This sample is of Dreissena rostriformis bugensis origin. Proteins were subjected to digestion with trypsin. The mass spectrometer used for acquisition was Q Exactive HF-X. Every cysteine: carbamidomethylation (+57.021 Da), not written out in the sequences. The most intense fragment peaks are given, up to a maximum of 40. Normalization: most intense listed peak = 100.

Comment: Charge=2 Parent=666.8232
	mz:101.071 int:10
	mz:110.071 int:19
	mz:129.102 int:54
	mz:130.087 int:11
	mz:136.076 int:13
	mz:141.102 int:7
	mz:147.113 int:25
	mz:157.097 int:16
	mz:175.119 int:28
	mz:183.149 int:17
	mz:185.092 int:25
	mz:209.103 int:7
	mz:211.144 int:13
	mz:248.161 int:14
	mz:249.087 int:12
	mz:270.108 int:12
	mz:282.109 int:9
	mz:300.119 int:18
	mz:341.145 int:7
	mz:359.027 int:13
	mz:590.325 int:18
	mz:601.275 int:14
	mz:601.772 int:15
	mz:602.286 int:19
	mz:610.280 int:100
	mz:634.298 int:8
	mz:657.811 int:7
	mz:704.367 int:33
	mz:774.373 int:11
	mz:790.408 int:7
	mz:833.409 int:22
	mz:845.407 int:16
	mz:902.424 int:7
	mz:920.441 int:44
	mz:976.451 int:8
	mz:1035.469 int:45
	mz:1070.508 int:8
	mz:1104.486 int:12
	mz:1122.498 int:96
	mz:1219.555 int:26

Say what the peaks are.
175.12,y1
590.33,y5
704.37,y6
833.41,y7
920.44,y8
1035.47,y9
1122.50,y10
1219.56,y11
610.28,y11^2
211.14,b2
902.42,y8-H2O
1104.49,y10-H2O
601.28,y11-H2O^2
601.77,y11-NH3^2
183.15,a2
657.81,precursor-H2O^2
157.10,internal-PS-CO
185.09,internal-PS
282.11,internal-PSD-H2O
300.12,internal-PSD

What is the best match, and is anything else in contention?
1. IPSDSENSNTIR [0.99]

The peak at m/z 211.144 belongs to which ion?
Assignment for m/z 211.144: b2, i.e. the first 2 residues (IP), charge 1+.

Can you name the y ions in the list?
y1, y5, y6, y7, y8, y9, y10 and y11.